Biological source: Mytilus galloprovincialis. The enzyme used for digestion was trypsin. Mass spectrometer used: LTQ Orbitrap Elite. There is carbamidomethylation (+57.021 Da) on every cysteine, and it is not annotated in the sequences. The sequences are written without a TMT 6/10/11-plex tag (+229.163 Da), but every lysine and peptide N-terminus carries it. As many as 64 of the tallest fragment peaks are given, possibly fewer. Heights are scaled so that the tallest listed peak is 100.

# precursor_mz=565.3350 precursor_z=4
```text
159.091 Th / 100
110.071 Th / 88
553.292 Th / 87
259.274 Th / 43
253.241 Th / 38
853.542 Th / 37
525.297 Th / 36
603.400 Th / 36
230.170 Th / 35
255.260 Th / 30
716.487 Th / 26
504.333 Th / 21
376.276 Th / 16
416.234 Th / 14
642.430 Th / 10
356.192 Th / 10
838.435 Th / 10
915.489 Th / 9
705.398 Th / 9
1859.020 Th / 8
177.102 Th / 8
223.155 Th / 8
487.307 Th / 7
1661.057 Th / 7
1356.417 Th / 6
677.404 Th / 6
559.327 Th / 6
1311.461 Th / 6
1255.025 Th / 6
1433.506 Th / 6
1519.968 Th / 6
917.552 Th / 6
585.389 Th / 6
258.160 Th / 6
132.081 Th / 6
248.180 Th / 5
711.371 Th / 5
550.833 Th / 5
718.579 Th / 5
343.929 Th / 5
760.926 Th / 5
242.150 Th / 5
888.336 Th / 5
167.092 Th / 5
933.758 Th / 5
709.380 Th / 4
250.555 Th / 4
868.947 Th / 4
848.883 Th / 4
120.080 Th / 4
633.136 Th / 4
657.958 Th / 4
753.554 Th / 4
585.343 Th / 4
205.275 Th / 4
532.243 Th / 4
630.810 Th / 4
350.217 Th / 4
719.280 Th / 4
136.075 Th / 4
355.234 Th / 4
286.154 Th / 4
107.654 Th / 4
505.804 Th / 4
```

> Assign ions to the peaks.
110.071 H immonium; 159.091 W immonium; 230.170 cleaved tag; 242.150 int. LQ; 258.160 int. WV-CO; 286.154 int. WV; 350.217 int. VHL; 355.234 int. ILQ; 356.192 int. LQN; 376.276 y1; 416.234 b2; 487.307 y2-NH3; 504.333 y2; 525.297 a3; 553.292 b3; 585.389 y3-H2O; 603.400 y3; 716.487 y4; 838.435 b5; 853.542 y5

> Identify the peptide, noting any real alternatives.
1. EGHWVILQNVHLVQK, confident